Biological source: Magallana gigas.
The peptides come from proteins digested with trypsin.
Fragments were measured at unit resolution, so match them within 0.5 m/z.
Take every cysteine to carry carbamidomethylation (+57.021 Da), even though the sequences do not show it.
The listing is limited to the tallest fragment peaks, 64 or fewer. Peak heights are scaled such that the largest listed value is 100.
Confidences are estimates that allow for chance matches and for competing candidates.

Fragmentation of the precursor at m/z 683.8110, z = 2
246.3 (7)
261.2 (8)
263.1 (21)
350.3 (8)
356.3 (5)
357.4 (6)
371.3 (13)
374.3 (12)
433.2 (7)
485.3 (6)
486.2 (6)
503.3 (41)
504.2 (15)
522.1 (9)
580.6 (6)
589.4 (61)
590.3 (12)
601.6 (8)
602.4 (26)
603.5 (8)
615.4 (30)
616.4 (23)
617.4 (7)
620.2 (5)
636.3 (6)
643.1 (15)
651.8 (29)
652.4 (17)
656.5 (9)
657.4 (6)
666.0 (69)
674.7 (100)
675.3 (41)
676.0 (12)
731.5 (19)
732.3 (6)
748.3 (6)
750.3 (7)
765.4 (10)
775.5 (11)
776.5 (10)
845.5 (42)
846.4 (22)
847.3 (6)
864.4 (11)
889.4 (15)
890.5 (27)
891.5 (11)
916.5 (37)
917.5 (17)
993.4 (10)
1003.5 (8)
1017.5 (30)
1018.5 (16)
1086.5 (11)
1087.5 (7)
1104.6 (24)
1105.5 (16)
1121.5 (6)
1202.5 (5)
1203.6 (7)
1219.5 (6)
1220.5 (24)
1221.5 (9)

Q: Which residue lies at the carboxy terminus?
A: K, lysine.

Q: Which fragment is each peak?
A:
m/z 246.3: y(2) +VK
m/z 374.3: y(3) +Q
m/z 503.3: y(4) +E
m/z 602.4: y(5) +V
m/z 731.5: y(6) +E
m/z 845.5: y(7) +N
m/z 916.5: y(8) +A
m/z 1017.5: y(9) +T
m/z 1104.6: y(10) +S
m/z 1219.5: y(11) +D
m/z 263.1: b(2) +M[Oxidation]D
m/z 350.3: b(3) +S
m/z 522.1: b(5) +TA
m/z 636.3: b(6) +N
m/z 765.4: b(7) +E
m/z 864.4: b(8) +V
m/z 993.4: b(9) +E
m/z 1121.5: b(10) +Q
m/z 1220.5: b(11) +V
m/z 356.3: y(3)-18
m/z 485.3: y(4)-18
m/z 486.2: y(4)-17
m/z 1086.5: y(10)-18
m/z 433.2: b(4)-18
m/z 748.3: b(7)-17
m/z 1203.6: b(11)-17
m/z 674.7: parent-18^2
m/z 603.5: y(5) 13C
m/z 732.3: y(6) 13C
m/z 846.4: y(7) 13C
m/z 917.5: y(8) 13C
m/z 1018.5: y(9) 13C
m/z 1105.5: y(10) 13C
m/z 1221.5: b(11) 13C

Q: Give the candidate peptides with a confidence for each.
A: M[Oxidation]DSTANEVEQVK
Est. probability: 99%

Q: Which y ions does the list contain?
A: y2, y3, y4, y5, y6, y7, y8, y9, y10 and y11.

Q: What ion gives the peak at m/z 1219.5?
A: The signal at m/z 1219.5 corresponds to y(11), namely the last 11 residues (DSTANEVEQVK), charge 1+.